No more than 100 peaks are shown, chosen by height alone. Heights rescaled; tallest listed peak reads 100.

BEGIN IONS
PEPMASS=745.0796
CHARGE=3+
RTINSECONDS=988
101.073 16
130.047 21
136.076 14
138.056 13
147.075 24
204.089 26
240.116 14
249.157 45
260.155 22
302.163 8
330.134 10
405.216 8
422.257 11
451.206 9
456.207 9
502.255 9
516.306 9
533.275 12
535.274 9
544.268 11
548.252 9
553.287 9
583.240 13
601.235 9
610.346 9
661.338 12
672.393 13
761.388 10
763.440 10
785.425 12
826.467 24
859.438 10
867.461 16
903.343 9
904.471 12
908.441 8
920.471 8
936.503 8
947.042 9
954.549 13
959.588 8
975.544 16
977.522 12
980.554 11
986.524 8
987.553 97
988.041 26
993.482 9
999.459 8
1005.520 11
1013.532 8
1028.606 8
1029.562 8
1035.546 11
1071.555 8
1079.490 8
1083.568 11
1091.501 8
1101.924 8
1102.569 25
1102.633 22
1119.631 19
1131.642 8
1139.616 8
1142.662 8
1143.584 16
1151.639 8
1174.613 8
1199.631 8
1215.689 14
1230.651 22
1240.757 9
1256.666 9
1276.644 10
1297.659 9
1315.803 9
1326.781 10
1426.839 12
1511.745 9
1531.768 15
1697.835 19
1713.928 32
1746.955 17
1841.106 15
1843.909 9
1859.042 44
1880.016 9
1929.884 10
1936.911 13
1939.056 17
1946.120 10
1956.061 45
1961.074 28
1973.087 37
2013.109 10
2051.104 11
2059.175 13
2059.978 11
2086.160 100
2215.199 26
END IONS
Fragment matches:
- b8, 987.553
- b17-H2O, 1956.061
- a2, 249.157
- b15-H2O, 1713.928
- b9, 1102.569
- y1, 147.075
- y2, 260.155
- b10, 1230.651
- y1-NH3, 130.047
- y17-H2O, 1939.056
- Imm-Q, 101.073
- Imm-Y, 136.076
- b11²⁺, 672.393
- b12-H2O, 1426.839
- b5, 661.338
- b4, 533.275
- b18-NH3²⁺, 1035.546
- b13-H2O²⁺, 763.440
- y16³⁺, 610.346
- internal YQQQ, 548.252
- y4, 502.255
- y10, 1131.642
- b3, 405.216
- y9-NH3, 986.524
Leading candidate: LYQQQGRLDKLTVTSQNLQ
Reliability: firm
Molecular formula: C96H161N29O32
Calculated monoisotopic mass: 2232.1862 Da
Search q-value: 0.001
Protein: HLA class II histocompatibility antigen gamma chain (CD74, P04233)
Organism: Homo sapiens
Observed mass: 2232.217 Da
Order not fixed by the main ion series: L1-Q3, G6-L8, T12-S15, Q16-N17

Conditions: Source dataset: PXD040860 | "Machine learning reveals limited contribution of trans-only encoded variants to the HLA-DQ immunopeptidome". organism=Homo sapiens. Experimental condition: run type: fraction series; strain: IHW09075; material: HLA-homozygous B lymphoblastoid cells; medium: RPMI with 15% fetal bovine serum and sodium pyruvate; extract: HLA-DQ-bound peptides (SPVL3 antibody affinity eluate); fraction: RP-HPLC fraction 20. No protease was added before measurement. For these measurements the instrument was TripleTOF 5600.